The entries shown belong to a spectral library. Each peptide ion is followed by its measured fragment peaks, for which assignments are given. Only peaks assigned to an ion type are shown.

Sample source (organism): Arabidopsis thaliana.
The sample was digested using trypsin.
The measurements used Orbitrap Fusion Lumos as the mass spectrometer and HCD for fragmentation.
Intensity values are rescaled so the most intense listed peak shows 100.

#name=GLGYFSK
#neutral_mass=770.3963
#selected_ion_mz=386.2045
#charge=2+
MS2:
120.080,26 = immonium F
129.102,15 = y1-H2O
130.086,7 = y1-NH3
136.076,8 = immonium Y
143.118,100 = a2
147.113,11 = y1
171.113,12 = b2
193.097,13 = internal-GY-CO
216.135,9 = y2-H2O
221.091,13 = internal-GY
228.134,4 = b3
234.145,34 = y2
235.107,5 = internal-FS
363.203,4 = y3-H2O
368.160,7 = internal-GYF
381.214,25 = y3
544.276,4 = y4
601.300,33 = y5
END
How sure: very strong, 99%